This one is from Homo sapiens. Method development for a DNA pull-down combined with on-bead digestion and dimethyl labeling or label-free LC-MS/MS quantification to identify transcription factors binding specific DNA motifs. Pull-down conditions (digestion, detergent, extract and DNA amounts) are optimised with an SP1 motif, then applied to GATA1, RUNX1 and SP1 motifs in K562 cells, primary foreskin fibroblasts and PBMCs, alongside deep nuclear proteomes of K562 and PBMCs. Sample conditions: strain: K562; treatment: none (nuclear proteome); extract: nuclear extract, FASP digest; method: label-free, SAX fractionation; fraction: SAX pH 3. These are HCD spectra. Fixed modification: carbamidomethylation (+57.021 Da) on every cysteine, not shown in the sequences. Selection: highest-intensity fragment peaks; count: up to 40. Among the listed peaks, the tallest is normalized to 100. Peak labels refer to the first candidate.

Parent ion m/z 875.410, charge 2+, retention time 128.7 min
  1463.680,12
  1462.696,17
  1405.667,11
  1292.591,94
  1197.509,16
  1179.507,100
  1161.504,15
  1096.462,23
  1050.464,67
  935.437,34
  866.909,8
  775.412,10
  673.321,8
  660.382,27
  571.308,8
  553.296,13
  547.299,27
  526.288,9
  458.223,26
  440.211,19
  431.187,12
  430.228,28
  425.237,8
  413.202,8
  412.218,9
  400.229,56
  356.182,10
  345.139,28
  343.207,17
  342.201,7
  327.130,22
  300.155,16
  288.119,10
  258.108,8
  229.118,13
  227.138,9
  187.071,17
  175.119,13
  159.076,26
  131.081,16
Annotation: 131.081 (a2), 159.076 (b2), 175.119 (y1), 187.071 (int EG), 229.118 (int DL), 258.108 (int AEG), 288.119 (b3), 300.155 (int EGL), 327.130 (b4-H2O), 343.207 (y3), 345.139 (b4), 400.229 (y4), 430.228 (a5), 440.211 (b5-H2O), 458.223 (b5), 547.299 (y5), 553.296 (b6-H2O), 571.308 (b6), 660.382 (y6), 775.412 (y7), 935.437 (y8), 1050.464 (y9), 1161.504 (y10-H2O), 1179.507 (y10), 1292.591 (y11), 1405.667 (y12), 1462.696 (y13)
What it could be:
1. SAEGLLEDCDLFGPAR, probability 99%
Molecular formula: C74H116N20O27S | Theoretical neutral mass: 1748.8039 Da | Share of listed intensity explained: 84% | Backbone bonds with an ion: 13 of 15 | From protein: Zinc finger MYM-type protein 3 (ZMYM3, Q14202) | Species: Homo sapiens | Order taken from the database: S1-A2, P14-A15